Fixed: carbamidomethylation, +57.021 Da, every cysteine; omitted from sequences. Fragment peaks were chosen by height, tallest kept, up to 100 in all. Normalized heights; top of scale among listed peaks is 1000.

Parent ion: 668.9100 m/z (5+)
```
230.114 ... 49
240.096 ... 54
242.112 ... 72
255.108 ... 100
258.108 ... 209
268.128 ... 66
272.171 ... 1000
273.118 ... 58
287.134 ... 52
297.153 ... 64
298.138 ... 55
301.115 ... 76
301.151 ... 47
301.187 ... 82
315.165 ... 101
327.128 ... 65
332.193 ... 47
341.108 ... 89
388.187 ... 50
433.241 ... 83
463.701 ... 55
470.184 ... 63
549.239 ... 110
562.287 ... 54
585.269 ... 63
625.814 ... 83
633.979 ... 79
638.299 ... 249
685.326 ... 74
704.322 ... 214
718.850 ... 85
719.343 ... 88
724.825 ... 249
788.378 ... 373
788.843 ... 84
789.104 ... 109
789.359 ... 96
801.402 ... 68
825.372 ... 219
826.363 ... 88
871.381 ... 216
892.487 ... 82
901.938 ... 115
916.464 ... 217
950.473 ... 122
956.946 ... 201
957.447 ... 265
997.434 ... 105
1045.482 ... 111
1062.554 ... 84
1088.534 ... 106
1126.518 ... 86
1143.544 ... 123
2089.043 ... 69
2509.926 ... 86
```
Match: VSQGSKDPAEGDGAQPEETPRDGDKPEETQGK picked at isotope +1
ID confidence: 90%
Modifications: none | Molecular formula: C135H215N41O58 | Neutral mass: 3339.514 Da (M+1 peak) | Residues whose order the peaks leave open: V1-Q3, G4-Q15, P16-D22, G23-D24, P26-E27, Q30-K32
Explained peaks: 240.096 internal AEG-H2O, 255.108 internal SQG-H2O, 258.108 internal AEG, 273.118 internal SQG, 287.134 internal TQG, 297.153 b3-H2O, 298.138 b3-NH3, 301.115 internal GDGA, 301.151 internal GDK, 315.165 b3, 332.193 y3, 433.241 y4, 562.287 y5, 638.299 y17³⁺, 685.326 b7-NH3, 788.378 y7, 916.464 y8, 956.946 y17²⁺, 957.447 y17²⁺ isotope, 1088.534 y10, 1126.518 b22²⁺

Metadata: organism=Homo sapiens. Sample details: material: colon mucosa biopsy (sigmoid); clinical group: healthy control; method: nanoLC C18, Q Exactive Plus, positive DDA, label-free. Digestion of the proteins employed trypsin. For these spectra the fragmentation method was HCD.